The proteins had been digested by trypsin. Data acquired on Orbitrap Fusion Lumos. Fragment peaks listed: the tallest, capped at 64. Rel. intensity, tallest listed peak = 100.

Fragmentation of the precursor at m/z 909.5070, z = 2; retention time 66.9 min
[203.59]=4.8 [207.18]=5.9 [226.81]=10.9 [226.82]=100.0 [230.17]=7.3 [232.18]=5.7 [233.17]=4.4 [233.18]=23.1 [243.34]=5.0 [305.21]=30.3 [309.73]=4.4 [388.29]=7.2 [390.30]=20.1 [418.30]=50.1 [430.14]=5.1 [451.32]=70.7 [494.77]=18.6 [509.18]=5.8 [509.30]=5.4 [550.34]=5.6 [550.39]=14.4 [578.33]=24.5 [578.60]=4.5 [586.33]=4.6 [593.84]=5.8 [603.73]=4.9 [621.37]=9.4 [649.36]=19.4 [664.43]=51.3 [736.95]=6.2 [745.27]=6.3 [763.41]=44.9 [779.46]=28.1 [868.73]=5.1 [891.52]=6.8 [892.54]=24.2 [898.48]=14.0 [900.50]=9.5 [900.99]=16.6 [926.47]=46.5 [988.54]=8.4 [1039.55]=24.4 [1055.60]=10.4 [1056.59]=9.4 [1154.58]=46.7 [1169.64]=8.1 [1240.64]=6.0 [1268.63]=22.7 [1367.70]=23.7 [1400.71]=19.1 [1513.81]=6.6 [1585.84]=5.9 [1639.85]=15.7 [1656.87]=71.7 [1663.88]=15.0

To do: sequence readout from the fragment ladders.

The 2+ precursor ion, m/z 909.5070, has neutral mass 1816.999 Da.

y ions, from the C-terminus, starting at water plus a proton (19.018):
y1 451.32: +432.30 = K(+304.21)
y2 550.39: +99.07 = V
y3 664.43: +114.04 = N
y4 779.46: +115.03 = D
y5 892.54: +113.08 = L/I
y6 1055.60: +163.06 = Y
y7 1169.64: +114.04 = N
y9 1400.71: +231.07 = a gap that could be A + C(+57.02)
From the final y ion to the whole peptide (MH+): 417.30 = L/I with the terminal +304.21

b fragments, read from the N-terminus, starting with one proton (1.007):
b1 418.30: +417.29 = L/I with the terminal +304.21
b2 578.33: +160.03 = C(+57.02)
b3 649.36: +71.03 = A
b4 763.41: +114.05 = N
b5 926.47: +163.06 = Y
b6 1039.55: +113.08 = L/I
b7 1154.58: +115.03 = D
b8 1268.63: +114.05 = N
b9 1367.70: +99.07 = V
End of the b ladder to MH+ - H2O: 432.30 = K(+304.21)

The matching peptide is [+304.2071]-LC[+57.0215]ANYIDNVK[+304.2071]; 1817.000 Da is its calculated mass. Note that the steps do not separate L from I.

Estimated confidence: 99%
Peak annotations:
- y1, 451.32
- y3, 664.43
- b1, 418.30
- b7, 1154.58
- b5, 926.47
- b4, 763.41
- intact tag, 305.21
- y4, 779.46
- b2, 578.33
- b6, 1039.55
- y5, 892.54
- b9, 1367.70
- b8, 1268.63
- a1, 390.30
- b3, 649.36
- y9, 1400.71
- prec-NH3²⁺, 900.99
- y2, 550.39
- a5, 898.48
- y6, 1055.60
- prec-H2O²⁺, 900.50
- a3, 621.37
- y7, 1169.64
- int. C[+57.0215]ANY, 509.18
- a2, 550.34